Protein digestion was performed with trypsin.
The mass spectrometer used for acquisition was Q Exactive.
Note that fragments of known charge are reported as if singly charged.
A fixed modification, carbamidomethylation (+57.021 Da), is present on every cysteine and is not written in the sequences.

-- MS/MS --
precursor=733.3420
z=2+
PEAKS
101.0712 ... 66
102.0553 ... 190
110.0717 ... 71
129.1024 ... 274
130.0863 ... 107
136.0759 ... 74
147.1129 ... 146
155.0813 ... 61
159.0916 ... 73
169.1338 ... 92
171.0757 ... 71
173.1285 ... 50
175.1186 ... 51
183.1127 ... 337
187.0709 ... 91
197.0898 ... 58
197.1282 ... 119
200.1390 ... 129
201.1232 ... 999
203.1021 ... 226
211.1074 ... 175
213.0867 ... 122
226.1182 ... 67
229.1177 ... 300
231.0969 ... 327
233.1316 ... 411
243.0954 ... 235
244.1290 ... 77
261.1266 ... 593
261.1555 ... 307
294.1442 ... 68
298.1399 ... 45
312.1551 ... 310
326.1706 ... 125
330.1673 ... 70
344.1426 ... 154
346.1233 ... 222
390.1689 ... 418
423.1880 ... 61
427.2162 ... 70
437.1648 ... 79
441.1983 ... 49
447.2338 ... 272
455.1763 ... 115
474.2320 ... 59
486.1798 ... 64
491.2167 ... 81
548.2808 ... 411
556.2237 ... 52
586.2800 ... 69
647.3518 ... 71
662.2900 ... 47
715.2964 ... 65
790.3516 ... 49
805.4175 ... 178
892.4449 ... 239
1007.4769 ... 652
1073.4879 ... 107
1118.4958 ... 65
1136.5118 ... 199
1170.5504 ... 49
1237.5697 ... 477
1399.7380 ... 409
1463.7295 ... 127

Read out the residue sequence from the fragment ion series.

With m/z 733.3420 and charge 2+, the precursor has a neutral mass of 1464.669 Da.

Starting from water plus a proton (19.018), the y series reads from the C-terminus:
y1 147.1129: +128.0951 = K
y2 261.1555: +114.0426 = N
y3 447.2338: +186.0783 = W
y4 548.2808: +101.0470 = T
y5 647.3518: +99.0710 = V
y7 805.4175: +158.0657 = tentatively A + S, or G + T, order unknown
y8 892.4449: +87.0274 = S
y9 1007.4769: +115.0320 = D
y10 1136.5118: +129.0349 = E
y11 1237.5697: +101.0579 = T
How far from the last y ion to MH+? 228.11 = tentatively D + L/I, or E + V, or M + P, order unknown

b series | from N-terminus | start H+ (1.007):
b2 229.1177: +228.1104 = tentatively D + L/I, or E + V, or M + P, order unknown
b3 330.1673: +101.0496 = T

That gives <gap 228.1104>TEDS<gap 158.0657>VTWNK; these steps do not settle the rest.

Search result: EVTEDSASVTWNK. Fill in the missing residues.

Gap 228.1104 -> EV (228.111)
Gap 158.0657 -> AS (158.069)
The peptide's calculated mass is 1464.673 Da.

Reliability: 99%
Ion assignments: {"a1": 102.0553, "y1-H2O": 129.1024, "y1-NH3": 130.0863, "y1": 147.1129, "immonium W": 159.0916, "a2": 201.1232, "internal TE-CO": 203.1021, "b2-H2O": 211.1074, "internal TE-H2O": 213.0867, "b2": 229.1177, "internal TE": 231.0969, "y2-NH3": 244.1290, "y2": 261.1555, "b3-H2O": 312.1551, "b3": 330.1673, "internal TED": 346.1233, "b4-H2O": 441.1983, "y3": 447.2338, "internal SVTW": 474.2320, "y4": 548.2808, "b5-H2O": 556.2237, "y5": 647.3518, "y7": 805.4175, "y8": 892.4449, "y9": 1007.4769, "y10-H2O": 1118.4958, "y10": 1136.5118, "y11": 1237.5697}